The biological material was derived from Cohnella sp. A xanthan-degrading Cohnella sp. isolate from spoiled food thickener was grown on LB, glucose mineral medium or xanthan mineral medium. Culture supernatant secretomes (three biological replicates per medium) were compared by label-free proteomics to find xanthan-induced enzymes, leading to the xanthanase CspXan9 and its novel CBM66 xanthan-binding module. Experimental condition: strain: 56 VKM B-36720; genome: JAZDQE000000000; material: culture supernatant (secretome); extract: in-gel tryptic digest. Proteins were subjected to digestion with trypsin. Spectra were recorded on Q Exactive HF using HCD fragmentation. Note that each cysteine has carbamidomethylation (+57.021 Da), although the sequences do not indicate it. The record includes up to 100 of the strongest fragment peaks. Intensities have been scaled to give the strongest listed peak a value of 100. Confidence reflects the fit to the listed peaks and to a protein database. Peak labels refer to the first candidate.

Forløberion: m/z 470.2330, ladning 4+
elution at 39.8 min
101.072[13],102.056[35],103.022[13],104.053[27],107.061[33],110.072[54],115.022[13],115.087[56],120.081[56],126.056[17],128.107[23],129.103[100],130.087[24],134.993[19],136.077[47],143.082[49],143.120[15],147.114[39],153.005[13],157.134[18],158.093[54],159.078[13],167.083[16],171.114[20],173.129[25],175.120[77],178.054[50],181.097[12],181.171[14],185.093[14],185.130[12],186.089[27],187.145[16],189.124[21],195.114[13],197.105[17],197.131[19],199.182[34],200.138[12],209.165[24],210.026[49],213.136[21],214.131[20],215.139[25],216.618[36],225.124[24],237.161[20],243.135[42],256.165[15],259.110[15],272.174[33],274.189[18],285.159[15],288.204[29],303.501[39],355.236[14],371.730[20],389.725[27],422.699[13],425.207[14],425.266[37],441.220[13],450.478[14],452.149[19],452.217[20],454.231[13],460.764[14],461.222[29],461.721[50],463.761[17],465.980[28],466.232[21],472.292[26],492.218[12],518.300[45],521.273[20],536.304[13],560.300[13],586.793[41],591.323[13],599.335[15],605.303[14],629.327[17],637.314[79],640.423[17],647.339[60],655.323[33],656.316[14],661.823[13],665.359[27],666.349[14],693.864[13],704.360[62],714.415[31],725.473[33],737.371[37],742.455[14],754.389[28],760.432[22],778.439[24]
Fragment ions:
102.056,immonium E
104.053,immonium M
110.072,immonium H
158.093,y1-17
175.120,y1
213.136,y3^2
259.110,b2-17
288.204,y2
425.207,y10^3
425.266,y3
463.761,y7^2
465.980,precursor-17^4
466.232,precursor-17^4+i
492.218,b4
521.273,y8^2
586.793,y9^2
605.303,b5
637.314,y10^2
661.823,b11^2
693.864,y11^2
737.371,y12^2
Match: KM(ox)ESLTMDRDVMHLR
Confidence in the match: 99%
Formula: C76H132N24O25S3 | Monoisotopic mass: 1876.8958 Da | Mass error: +3.8 ppm | Intensity explained: 25% | Order not fixed by the main ion series: K1-E3, R9-V11